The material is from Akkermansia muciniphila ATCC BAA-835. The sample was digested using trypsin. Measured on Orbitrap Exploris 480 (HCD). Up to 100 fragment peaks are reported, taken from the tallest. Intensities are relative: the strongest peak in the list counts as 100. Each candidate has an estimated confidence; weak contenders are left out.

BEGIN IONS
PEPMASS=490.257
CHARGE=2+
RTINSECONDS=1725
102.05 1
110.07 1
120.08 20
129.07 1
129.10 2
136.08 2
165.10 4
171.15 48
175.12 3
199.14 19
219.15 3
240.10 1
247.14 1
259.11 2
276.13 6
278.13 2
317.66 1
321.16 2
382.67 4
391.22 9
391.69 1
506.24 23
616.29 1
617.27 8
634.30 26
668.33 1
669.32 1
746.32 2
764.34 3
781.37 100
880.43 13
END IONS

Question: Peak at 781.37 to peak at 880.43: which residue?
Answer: Delta = 99.06; match: valine (V) (residue mass 99.07).

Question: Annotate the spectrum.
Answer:
175.12  y1
278.13  y2
506.24  y4
634.30  y5
317.66  y5++
781.37  y6
880.43  y7
199.14  b2
616.29  y5-H2O
617.27  y5-NH3
764.34  y6-NH3
382.67  y6-NH3++
171.15  a2
219.15  internal VF-CO
247.14  internal VF
276.13  internal FQ
120.08  Imm-F

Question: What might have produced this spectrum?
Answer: VVFQDLCR
Match confidence: very strong
Alternatives: none in contention